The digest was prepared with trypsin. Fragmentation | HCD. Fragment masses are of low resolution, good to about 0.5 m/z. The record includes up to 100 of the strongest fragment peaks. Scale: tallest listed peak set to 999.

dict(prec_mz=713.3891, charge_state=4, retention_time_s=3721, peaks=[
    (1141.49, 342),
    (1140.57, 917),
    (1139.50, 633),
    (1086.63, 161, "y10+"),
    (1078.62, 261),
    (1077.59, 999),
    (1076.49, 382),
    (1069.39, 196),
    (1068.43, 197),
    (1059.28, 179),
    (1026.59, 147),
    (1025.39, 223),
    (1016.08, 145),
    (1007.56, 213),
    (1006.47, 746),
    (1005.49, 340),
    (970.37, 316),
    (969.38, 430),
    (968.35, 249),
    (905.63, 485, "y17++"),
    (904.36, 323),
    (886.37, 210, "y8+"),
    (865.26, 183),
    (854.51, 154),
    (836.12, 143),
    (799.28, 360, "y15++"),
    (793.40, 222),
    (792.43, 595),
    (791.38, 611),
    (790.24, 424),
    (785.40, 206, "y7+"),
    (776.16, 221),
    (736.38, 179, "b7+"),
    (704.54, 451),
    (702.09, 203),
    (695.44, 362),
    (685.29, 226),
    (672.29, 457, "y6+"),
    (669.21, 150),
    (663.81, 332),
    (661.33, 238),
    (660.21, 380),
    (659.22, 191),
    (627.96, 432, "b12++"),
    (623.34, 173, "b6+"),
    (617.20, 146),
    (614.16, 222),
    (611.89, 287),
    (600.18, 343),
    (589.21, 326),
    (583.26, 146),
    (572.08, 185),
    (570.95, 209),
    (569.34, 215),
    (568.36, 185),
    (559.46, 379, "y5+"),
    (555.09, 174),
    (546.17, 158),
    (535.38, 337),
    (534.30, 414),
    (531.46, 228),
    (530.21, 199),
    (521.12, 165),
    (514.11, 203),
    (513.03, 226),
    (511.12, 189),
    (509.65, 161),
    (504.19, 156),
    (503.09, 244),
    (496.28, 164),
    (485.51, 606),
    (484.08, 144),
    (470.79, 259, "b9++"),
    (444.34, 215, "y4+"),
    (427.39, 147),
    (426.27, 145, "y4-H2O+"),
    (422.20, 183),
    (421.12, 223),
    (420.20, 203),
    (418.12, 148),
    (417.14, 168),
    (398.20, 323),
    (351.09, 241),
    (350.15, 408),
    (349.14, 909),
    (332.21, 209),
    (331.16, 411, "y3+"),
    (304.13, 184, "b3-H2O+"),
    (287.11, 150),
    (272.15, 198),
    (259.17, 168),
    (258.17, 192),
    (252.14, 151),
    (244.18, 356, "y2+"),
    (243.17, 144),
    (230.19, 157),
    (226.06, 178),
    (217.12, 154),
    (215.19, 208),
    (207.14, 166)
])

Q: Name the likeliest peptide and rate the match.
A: {"IAHSTLLGM[+15.9949]TNVPATQLAETLIDISPK": "firm, 99%"}

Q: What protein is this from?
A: L-Lysine--8-amino-7-oxononanoate transaminase (bioK, P53555), residues 76 to 102.